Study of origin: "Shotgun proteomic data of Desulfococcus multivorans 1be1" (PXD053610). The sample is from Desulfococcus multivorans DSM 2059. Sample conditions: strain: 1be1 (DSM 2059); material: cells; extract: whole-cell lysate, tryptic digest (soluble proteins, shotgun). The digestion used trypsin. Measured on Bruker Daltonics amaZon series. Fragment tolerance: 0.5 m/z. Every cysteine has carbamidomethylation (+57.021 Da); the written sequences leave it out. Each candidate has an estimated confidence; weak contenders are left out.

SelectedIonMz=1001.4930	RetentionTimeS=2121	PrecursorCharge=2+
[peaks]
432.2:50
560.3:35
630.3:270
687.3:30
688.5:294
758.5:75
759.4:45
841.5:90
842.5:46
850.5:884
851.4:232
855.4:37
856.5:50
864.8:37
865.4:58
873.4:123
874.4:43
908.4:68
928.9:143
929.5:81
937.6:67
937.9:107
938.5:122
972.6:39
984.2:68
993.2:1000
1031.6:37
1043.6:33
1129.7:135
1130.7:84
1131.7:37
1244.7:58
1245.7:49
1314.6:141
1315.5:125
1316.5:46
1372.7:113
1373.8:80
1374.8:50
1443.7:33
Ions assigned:
- 630.3: b6
- 688.5: y7
- 758.5: b7
- 759.4: b7 isotope
- 855.4: b8-H2O
- 873.4: b8
- 874.4: b8 isotope
- 1031.6: b10
- 1129.7: y12
- 1130.7: y12 isotope
- 1244.7: y13
- 1245.7: y13 isotope
- 1314.6: b13
- 1315.5: b13 isotope
- 1372.7: y14
- 1373.8: y14 isotope
Putative peptide: STDPNDKDASPADAAATVKK [0.90]
PTMs: none
Monoisotopic mass: 2000.9651 Da
Error: +3.2 ppm
Matched intensity: 33%
Backbone bonds with an ion: 5 of 19
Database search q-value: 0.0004
Neutral mass: 2000.971 Da
Residues whose order the peaks leave open: S1-D6, A9-S10, P11-D13, A14-K20